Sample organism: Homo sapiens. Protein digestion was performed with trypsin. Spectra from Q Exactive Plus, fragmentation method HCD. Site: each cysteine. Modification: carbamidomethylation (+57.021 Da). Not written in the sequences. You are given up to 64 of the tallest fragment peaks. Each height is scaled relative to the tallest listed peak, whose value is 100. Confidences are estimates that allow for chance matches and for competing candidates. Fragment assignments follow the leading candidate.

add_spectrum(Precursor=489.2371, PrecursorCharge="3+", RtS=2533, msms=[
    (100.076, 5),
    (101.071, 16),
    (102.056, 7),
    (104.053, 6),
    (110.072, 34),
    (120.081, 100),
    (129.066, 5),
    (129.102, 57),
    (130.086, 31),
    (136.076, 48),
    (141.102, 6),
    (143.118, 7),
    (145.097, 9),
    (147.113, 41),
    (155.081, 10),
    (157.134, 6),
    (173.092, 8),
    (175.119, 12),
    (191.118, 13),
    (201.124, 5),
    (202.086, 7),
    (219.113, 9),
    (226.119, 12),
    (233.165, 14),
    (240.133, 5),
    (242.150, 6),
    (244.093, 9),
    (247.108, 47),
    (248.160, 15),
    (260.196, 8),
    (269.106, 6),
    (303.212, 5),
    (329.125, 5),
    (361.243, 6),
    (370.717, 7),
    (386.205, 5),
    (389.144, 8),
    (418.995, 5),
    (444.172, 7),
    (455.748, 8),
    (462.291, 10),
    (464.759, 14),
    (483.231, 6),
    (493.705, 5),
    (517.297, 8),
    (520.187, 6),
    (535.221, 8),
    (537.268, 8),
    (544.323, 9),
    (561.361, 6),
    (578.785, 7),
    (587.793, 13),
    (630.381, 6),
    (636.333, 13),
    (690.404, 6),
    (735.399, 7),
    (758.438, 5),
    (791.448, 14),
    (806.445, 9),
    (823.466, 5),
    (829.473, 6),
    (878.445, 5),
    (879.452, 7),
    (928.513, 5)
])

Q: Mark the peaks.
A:
a1 101.07
Imm-E 102.06
Imm-M 104.05
Imm-H 110.07
y1-H2O 129.10
y1-NH3 130.09
Imm-Y 136.08
y1 147.11
y2 260.20
b5-H2O(2+) 329.13
y3 361.24
b3-H2O 389.14
b7-H2O(2+) 444.17
y8-H2O(2+) 455.75
y4 462.29
y8(2+) 464.76
parent-H2O(3+) 483.23
b8-H2O(2+) 493.71
b4-H2O 520.19
y5 561.36
y10-H2O(2+) 578.79
y10(2+) 587.79
y6 690.40
y7 791.45
y8 928.51

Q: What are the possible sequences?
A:
1) QYDMHTEVTTLK, 99%
Further peaks fit a co-eluting peptide: ATAVVDGAFK, charge 2, m/z 489.77; its peaks: b2 173.09, y5 537.27, y6 636.33, y7 735.40, y8 806.45